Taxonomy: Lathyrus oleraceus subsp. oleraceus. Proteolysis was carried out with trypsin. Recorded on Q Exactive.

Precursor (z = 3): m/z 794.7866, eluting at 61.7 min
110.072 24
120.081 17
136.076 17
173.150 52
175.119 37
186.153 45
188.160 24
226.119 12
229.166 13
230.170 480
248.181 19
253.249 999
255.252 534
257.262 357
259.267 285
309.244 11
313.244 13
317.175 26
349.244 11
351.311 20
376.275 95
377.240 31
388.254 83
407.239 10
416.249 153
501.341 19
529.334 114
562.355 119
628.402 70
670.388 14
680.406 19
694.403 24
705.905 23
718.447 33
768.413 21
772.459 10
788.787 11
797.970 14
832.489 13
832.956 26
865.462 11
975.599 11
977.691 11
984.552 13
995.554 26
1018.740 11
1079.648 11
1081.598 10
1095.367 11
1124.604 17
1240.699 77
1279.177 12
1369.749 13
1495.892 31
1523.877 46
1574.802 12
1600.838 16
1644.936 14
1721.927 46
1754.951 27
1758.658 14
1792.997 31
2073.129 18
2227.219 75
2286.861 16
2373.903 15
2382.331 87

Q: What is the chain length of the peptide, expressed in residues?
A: 14 residues long.

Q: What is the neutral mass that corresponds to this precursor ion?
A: Taking the proton mass 1.00728 off the m/z and then multiplying by 3 gives 2381.338 Da.

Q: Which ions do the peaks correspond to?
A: 376.275: y1, 562.355: y2, 718.447: y4, 832.489: y5, 995.554: y6, 1124.604: y7, 1754.951: y11, 416.249: b1, 529.334: b2, 628.402: b3, 772.459: b5, 694.403: b8++, 832.956: b10++, 1721.927: b11, 388.254: a1, 501.341: a2, 788.787: precursor-H2O+++, 2382.331: precursor, 136.076: imm(Y), 230.170: intact tag

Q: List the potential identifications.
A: [TMT6plex]-WIVSGK[TMT6plex]EEYNGVWK[TMT6plex]
ID confidence: 99%

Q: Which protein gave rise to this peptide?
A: Calnexin homolog (O82709, Pisum sativum), residues 53 to 66; number of other genes with the same peptide: 1.

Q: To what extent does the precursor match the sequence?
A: Against the calculated m/z of 794.7857, the error is +1.2 ppm.

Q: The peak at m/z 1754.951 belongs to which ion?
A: At m/z 1754.951 the ion is y11, which denotes the last 11 residues (SGKEEYNGVWK), charge 1+.

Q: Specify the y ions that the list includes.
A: y1, y2, y4, y5, y6, y7 and y11.